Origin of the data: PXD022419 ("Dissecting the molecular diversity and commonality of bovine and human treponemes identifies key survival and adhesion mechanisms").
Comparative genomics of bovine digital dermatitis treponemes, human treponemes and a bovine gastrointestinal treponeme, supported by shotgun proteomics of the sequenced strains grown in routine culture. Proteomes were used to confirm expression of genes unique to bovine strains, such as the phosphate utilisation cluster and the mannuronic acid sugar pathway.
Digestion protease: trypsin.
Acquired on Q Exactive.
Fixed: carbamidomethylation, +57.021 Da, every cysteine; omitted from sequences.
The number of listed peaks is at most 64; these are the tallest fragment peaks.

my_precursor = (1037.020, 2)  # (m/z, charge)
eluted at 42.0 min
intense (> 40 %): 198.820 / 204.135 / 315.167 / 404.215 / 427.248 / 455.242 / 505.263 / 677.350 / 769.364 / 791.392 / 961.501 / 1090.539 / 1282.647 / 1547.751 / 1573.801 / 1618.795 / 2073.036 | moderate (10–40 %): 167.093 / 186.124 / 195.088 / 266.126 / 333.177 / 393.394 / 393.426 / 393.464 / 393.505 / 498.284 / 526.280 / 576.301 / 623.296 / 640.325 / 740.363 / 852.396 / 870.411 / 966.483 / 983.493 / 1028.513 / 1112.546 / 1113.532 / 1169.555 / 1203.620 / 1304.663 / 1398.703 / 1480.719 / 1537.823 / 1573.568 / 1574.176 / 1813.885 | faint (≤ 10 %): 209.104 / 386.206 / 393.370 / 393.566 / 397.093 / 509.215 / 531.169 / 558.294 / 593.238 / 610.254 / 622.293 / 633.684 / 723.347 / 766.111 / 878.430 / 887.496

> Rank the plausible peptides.
FIGHANETIEGLNTATAEGK - almost certain, 99%

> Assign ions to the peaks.
167.093,int GH-CO
186.124,y2-H2O
195.088,int GH
204.135,y2
209.104,int HA
266.126,int GHA
315.167,y3-H2O
333.177,y3
386.206,y4-H2O
404.215,y4
427.248,a4
455.242,b4
498.284,a5
505.263,y5
526.280,b5
558.294,y6-H2O
576.301,y6
623.296,b6-NH3
640.325,b6
677.350,y7
740.363,b14-H2O^2+
769.364,b7
791.392,y8
852.396,b8-H2O
870.411,b8
878.430,y17^2+
961.501,y10
966.483,b9-NH3
983.493,b9
1028.513,prec-NH3^2+
1090.539,y11
1112.546,b10
1169.555,b11
1203.620,y12
1282.647,b12
1304.663,y13
1480.719,b14-NH3
1547.751,y15
1618.795,y16
2073.036,prec